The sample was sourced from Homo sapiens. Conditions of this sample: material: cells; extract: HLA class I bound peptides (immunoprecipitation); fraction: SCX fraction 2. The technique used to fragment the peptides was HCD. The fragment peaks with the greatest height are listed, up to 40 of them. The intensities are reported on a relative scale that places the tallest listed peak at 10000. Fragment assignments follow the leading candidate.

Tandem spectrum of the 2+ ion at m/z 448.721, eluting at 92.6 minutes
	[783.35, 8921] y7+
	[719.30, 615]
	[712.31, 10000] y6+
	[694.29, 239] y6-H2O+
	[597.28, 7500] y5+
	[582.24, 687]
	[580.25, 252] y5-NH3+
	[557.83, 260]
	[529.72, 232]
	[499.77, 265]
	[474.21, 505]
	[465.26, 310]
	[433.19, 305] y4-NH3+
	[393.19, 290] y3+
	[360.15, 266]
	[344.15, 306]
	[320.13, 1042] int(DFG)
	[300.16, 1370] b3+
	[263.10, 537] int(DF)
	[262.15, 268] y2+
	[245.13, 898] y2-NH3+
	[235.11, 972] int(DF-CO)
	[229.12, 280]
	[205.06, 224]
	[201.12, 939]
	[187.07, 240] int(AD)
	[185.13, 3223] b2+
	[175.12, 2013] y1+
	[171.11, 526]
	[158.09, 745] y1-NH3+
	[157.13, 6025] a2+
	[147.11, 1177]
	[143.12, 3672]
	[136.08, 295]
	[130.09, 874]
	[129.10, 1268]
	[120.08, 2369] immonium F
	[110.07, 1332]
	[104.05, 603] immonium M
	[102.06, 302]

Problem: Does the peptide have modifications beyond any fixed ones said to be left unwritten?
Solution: No reportable modification.

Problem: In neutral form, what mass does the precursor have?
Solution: 895.427 Da, i.e. (m/z − 1.00728) × 2.

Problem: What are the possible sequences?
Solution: IADFGMSR
ID confidence: 0.99

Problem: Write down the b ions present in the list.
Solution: b2 and b3.

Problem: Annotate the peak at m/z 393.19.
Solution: Peak at m/z 393.19, assigned y3+: the last 3 residues (MSR), charge 1+.

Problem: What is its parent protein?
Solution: Epithelial discoidin domain-containing receptor 1 (DDR1, Q08345), residues 782 to 789 (not unique: other genes encoding it, 1).